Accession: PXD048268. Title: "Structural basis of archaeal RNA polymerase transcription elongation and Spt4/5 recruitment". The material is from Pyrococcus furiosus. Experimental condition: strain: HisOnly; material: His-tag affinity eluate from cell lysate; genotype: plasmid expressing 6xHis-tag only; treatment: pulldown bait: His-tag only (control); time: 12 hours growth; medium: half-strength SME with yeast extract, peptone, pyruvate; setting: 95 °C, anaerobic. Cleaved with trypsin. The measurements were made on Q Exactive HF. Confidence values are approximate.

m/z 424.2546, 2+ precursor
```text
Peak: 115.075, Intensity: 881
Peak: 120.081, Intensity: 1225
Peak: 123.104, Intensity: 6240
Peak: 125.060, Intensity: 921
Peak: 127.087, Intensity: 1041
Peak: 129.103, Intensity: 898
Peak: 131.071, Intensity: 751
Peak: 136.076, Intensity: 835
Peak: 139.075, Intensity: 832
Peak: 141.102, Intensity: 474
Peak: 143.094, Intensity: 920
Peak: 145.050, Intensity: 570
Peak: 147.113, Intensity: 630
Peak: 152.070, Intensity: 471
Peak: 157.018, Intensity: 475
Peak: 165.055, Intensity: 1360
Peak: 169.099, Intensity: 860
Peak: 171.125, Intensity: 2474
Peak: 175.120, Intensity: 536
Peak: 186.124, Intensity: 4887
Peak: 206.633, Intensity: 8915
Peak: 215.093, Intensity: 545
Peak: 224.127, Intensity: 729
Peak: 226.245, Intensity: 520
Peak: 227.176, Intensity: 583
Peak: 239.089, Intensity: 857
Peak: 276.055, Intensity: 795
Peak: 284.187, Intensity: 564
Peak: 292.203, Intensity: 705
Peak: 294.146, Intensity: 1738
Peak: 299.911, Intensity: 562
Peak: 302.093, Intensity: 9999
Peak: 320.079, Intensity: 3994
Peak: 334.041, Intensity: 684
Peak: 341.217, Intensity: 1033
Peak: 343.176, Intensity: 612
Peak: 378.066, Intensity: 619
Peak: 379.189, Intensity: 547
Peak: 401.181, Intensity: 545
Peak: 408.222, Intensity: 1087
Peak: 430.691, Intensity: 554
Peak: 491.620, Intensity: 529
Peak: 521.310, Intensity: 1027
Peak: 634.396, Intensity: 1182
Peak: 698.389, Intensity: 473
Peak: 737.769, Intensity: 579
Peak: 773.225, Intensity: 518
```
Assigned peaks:
- 120.08: immonium F
- 129.10: y1-H2O
- 147.11: y1
- 186.12: a2
- 408.22: y3
- 521.31: y4
- 634.40: y5
Top hit: NVLLNFK (fairly confident)
Mods: none; Chemical formula: C40H66N10O10; Monoisotopic mass: 846.4963 Da; Precursor error: -2.0 ppm; Backbone bonds with an ion: 4 of 6; Protein match: tRNA (guanine(26)-N(2))-dimethyltransferase (trm1, P81554)